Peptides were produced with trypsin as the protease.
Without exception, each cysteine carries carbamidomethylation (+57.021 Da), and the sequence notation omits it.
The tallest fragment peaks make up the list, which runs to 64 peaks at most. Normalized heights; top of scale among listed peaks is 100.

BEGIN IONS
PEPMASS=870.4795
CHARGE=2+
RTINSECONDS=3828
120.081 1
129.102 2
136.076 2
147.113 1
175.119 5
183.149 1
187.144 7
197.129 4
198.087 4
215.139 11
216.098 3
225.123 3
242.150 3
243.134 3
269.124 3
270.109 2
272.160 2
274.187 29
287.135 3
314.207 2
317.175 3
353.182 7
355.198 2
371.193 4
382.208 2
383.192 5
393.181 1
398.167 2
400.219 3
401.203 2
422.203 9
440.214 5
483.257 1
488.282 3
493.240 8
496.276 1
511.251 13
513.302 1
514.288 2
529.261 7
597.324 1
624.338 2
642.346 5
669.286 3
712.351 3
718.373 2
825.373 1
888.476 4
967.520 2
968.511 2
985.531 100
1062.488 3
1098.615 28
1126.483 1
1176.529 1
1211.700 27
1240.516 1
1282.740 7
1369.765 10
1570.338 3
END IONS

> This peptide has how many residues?
A total of 16 residues.

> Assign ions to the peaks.
985.531 y9, 274.187 y2, 1098.615 y10, 1211.700 y11, 511.251 b5-H2O, 215.139 a2, 1369.765 y13, 1282.740 y12, 529.261 b5, 353.182 b3-H2O, 642.346 b6, 175.119 y1, 440.214 b4-H2O, 888.476 y8, 198.087 int. QS-H2O, 371.193 b3, 225.123 b2-H2O, 243.134 b2, 242.150 int. IQ, 269.124 int. QSA-H2O, 488.282 y4, 400.219 int. IQSA, 287.135 int. QSA, 216.098 int. QS, 968.511 y9-NH3, 401.203 int. GLTE, 624.338 b6-H2O, 272.160 int. SAI, 967.520 y9-H2O, 718.373 y6, 597.324 int. PGLTEV

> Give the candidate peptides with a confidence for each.
EIQSAIIPGLTEVDVR
Confidence: 99%

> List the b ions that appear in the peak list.
b2, b3, b5 and b6.

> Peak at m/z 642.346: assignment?
m/z 642.346 is labelled b6, which refers to the first 6 residues (EIQSAI), charge 1+.

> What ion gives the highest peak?
m/z 985.531, ion y9, the last 9 residues (PGLTEVDVR), charge 1+.